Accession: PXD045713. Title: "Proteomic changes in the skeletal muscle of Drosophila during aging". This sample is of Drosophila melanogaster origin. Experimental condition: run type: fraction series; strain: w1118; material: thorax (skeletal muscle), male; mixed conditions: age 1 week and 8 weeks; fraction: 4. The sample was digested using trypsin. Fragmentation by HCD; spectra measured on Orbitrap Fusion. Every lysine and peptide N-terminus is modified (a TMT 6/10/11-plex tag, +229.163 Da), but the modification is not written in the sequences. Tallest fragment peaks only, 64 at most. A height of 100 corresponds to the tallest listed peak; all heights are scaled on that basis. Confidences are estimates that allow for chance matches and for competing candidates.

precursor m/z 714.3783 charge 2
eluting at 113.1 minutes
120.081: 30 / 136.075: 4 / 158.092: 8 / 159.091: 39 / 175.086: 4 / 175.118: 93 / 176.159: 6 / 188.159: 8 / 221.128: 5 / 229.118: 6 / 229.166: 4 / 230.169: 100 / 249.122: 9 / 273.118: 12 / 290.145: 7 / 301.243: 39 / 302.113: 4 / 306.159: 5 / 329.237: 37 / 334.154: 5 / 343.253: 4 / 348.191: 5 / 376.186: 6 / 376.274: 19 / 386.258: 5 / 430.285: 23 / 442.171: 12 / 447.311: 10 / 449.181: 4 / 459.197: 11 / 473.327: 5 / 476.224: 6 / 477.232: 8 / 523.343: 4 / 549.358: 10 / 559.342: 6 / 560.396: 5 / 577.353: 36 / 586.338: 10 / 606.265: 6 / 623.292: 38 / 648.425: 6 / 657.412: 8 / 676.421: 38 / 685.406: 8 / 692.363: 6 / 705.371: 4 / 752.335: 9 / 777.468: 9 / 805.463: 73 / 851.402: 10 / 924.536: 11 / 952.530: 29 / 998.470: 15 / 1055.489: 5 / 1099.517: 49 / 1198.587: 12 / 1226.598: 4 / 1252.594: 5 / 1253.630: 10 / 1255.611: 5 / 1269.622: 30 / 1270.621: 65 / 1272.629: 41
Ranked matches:
  VTFVEFWDR | confident, 99%
PTMs: only the fixed ones; Mass error: -1.9 ppm; Matched intensity: 74%; Protein match: Tetraspanin (Tsp42Ea, Q7K1I4); Taxon: Drosophila melanogaster; Measured neutral mass: 1426.742 Da; Order not fixed by the main ion series: none
Matched peaks:
- Imm-F, 120.08
- y1-NH3+, 158.09
- Imm-W, 159.09
- y1+, 175.12
- internal TF-CO, 221.13
- internal VE, 229.12
- cleaved tag, 230.17
- internal TF, 249.12
- y2-NH3+, 273.12
- y2+, 290.15
- a1+, 301.24
- internal WD, 302.11
- internal FW-CO, 306.16
- b1+, 329.24
- internal FW, 334.15
- internal TFV, 348.19
- internal FVE, 376.19
- b2+, 430.29
- internal FWD, 449.18
- y3-NH3+, 459.20
- y3+, 476.22
- internal TFVE, 477.23
- a3+, 549.36
- b3-H2O+, 559.34
- b3+, 577.35
- y4-NH3+, 606.27
- y4+, 623.29
- a4+, 648.43
- b4+, 676.42
- precursor-H2O++, 705.37
- y5+, 752.34
- a5+, 777.47
- b5+, 805.46
- y6+, 851.40
- a6+, 924.54
- b6+, 952.53
- y7+, 998.47
- y8+, 1099.52
- b8+, 1253.63